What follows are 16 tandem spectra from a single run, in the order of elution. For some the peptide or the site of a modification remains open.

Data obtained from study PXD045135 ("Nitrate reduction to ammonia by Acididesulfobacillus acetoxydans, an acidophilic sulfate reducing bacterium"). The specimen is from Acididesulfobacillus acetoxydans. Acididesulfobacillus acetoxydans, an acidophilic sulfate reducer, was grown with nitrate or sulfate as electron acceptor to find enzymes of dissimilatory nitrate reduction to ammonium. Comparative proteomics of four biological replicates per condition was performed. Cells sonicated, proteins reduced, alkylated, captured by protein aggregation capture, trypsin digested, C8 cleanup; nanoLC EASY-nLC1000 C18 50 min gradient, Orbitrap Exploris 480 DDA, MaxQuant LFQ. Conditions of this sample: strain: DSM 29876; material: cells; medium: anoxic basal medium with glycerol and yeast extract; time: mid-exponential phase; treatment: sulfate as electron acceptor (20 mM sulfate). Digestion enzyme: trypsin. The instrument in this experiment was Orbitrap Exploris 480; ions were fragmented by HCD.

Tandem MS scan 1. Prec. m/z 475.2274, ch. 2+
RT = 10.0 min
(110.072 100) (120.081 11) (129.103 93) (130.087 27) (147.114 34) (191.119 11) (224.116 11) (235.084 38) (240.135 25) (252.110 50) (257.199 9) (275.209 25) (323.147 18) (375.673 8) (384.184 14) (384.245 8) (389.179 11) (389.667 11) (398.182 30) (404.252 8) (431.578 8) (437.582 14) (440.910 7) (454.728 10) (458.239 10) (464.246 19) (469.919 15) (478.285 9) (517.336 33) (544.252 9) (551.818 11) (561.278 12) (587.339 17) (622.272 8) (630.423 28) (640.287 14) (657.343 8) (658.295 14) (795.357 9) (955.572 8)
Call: unidentified
Several fragments fit a peptide of similar m/z: NHAFTSHILEKK, charge 3, m/z 475.60; its peaks: y1 (147.114); b2 (252.110); y2 (275.209); b3 (323.147); y3 (404.252); y4 (517.336); y5 (630.423); b6 (658.295); b7 (795.357)

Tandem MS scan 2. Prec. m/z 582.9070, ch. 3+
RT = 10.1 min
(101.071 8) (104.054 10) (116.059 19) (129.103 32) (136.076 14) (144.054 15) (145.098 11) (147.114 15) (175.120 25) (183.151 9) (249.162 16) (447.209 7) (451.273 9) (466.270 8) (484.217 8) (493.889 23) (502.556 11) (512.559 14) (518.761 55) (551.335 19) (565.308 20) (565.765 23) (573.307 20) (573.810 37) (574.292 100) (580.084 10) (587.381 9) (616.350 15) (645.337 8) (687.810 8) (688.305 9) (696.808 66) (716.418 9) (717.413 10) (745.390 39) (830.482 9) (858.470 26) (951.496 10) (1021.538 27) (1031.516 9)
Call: not identified

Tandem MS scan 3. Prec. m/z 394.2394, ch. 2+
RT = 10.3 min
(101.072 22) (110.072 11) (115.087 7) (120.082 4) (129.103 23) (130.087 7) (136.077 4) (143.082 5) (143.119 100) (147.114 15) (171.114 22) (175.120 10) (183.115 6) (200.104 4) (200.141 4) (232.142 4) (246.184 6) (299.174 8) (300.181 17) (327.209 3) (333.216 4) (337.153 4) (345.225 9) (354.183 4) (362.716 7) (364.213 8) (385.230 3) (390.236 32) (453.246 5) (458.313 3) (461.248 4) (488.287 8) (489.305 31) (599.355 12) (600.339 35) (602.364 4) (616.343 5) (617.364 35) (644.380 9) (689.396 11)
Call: GLQVGSVK
Confidence: 98%
Next best: -
Elemental formula: C34H62N10O11
Protein match: Citrate lyase beta subunit-like (DEACI_2824, A0A8S0XZ75)
Organism: Acididesulfobacillus acetoxydans
Order not fixed by the main ion series: G1-L2
Marked peaks: immonium Q (101.072); y1-H2O (129.103); y1-NH3 (130.087); a2 (143.119); y1 (147.114); b2 (171.114); y2 (246.184); b3 (299.174); y6-H2O++ (300.181); y3 (333.216); precursor-H2O++ (385.230); y4 (390.236); y5 (489.305); y6-H2O (599.355); y6-NH3 (600.339); y6 (617.364)

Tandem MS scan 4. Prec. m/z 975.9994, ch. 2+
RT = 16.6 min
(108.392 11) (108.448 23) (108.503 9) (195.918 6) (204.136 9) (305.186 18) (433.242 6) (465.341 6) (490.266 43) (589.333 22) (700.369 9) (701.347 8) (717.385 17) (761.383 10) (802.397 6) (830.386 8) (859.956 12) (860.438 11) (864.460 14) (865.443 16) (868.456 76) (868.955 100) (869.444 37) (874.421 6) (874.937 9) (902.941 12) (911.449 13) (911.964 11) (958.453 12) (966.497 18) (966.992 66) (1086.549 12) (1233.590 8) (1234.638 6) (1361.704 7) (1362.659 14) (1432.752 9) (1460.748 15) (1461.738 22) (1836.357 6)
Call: no peptide assigned

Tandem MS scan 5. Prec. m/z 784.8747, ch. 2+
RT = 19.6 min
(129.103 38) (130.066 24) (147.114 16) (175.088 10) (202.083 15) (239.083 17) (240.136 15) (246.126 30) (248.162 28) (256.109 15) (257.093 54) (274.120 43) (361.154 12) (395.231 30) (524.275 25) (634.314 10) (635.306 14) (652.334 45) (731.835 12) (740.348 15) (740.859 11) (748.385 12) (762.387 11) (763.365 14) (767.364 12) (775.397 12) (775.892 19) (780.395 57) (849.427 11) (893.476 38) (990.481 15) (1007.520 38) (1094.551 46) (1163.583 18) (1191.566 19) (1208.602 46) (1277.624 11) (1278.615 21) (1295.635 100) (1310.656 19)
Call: no peptide assigned

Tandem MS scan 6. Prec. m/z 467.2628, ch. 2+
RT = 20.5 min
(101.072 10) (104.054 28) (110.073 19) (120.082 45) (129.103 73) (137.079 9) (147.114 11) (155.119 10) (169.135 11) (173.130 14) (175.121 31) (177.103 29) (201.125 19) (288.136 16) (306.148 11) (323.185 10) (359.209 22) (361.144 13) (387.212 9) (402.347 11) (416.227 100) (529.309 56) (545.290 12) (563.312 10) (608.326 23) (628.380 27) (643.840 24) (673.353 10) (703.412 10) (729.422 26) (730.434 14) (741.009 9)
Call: GFTVIPSGR
Confidence: 95%
Next best: -
Elemental formula: C42H68N12O12
Protein match: Enolase (eno, A0A8S0WXD0)
Organism: Acididesulfobacillus acetoxydans
Order not fixed by the main ion series: G1-F2, P6-G8
Marked peaks: immonium F (120.082); internal TV-CO (173.130); y1 (175.121); a2 (177.103); internal TV (201.125); b3-H2O (288.136); b3 (306.148); y4 (416.227); y5 (529.309); y6 (628.380); y7 (729.422)

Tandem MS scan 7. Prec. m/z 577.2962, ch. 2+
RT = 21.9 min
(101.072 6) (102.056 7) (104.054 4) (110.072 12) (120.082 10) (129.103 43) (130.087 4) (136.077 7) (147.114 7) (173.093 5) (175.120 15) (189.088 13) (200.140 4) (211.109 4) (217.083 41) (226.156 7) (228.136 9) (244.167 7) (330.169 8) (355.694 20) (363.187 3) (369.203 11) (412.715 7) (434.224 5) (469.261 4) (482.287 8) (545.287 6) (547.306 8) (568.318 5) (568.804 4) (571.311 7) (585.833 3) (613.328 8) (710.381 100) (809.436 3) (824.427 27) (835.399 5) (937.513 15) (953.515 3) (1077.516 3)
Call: none found

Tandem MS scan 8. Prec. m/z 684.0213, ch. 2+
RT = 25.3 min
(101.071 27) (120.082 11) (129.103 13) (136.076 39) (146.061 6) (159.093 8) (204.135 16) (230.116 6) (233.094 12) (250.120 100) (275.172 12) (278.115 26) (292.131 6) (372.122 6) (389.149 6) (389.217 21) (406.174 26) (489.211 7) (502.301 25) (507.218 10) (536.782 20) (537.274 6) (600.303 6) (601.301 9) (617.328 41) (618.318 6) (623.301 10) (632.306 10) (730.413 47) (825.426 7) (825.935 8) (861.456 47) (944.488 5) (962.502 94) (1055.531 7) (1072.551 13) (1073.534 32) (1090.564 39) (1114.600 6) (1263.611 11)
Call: no peptide assigned
Several fragments fit a peptide of similar m/z: NYQTMLDLNAGK, charge 2, m/z 684.34; its peaks: y2 (204.135); y3 (275.172); b2 (278.115); y4 (389.217); b3 (406.174); y5 (502.301); b4 (507.218); y6 (617.328); y7 (730.413); y8 (861.456); y9 (962.502)

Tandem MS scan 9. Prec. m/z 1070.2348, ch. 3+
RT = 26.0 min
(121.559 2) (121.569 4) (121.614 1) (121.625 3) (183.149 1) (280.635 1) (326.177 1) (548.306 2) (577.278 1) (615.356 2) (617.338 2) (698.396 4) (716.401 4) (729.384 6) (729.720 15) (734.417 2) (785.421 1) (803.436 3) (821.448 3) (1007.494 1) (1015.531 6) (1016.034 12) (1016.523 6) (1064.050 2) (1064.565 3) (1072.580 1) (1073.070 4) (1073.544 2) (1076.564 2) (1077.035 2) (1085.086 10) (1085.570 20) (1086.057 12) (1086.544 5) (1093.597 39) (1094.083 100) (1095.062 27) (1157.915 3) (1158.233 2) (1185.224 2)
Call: none found

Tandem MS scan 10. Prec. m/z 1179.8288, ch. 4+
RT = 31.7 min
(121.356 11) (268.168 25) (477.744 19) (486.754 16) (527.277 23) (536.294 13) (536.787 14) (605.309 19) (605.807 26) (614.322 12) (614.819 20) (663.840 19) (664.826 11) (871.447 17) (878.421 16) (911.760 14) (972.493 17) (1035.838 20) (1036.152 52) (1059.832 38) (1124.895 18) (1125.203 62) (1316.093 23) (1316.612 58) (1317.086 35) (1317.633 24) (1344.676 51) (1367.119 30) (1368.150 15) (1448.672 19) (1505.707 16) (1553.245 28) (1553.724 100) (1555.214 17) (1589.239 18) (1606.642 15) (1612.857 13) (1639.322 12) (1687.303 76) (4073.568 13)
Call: no peptide assigned

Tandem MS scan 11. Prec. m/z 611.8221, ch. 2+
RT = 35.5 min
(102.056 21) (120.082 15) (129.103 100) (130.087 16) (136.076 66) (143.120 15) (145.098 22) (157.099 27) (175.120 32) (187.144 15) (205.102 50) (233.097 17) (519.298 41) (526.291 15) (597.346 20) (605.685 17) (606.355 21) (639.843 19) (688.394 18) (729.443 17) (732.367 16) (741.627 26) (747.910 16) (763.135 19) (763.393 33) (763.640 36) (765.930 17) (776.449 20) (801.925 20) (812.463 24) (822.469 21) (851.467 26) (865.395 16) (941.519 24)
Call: no reliable match

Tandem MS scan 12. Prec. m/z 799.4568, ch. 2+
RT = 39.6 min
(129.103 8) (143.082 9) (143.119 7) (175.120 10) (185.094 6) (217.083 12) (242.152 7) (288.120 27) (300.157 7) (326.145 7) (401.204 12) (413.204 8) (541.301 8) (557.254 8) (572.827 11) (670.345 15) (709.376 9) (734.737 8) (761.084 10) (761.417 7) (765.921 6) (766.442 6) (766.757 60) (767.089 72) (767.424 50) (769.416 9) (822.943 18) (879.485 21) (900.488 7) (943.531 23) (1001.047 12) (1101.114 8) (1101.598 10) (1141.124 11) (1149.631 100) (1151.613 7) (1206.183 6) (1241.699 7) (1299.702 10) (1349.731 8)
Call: TVGLAESPLTRAGGLR
Confidence: 20%
Next best: VK[Acetyl]KEDVLGQDIRR (confidence 15%); VKK[Acetyl]EDVLGQDIRR (confidence 10%); [Acetyl]-VKKEDVLGQDIRR (confidence 5%)
Marked peaks (top candidate): y1 (175.120)

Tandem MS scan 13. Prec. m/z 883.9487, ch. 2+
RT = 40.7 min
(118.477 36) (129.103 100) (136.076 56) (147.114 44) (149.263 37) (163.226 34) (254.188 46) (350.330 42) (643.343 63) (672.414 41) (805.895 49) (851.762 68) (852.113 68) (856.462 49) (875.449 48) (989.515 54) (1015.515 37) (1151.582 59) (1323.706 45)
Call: unassigned

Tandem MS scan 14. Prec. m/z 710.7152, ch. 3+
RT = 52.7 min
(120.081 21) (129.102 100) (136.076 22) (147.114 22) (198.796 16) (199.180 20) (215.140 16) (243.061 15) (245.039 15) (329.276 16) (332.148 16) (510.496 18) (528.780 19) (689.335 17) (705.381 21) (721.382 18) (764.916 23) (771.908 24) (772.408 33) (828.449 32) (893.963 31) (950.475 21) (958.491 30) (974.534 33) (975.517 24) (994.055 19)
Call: unassigned

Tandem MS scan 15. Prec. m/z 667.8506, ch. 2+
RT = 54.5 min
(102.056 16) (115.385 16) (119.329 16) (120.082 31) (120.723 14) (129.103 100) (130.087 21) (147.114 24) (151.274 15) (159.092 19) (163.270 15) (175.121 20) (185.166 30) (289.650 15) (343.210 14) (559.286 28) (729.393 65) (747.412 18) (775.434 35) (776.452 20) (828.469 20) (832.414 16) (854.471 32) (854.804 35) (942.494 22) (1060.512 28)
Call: no peptide assigned

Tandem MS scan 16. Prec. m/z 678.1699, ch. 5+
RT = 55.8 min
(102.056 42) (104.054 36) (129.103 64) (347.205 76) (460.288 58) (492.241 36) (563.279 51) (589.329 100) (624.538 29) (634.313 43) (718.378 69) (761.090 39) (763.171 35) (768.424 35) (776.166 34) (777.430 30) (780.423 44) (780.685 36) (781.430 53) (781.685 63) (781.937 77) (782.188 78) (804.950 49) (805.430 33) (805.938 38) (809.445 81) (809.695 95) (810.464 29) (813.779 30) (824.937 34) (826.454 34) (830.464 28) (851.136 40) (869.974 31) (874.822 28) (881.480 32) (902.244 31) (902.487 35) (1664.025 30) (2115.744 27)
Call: unidentified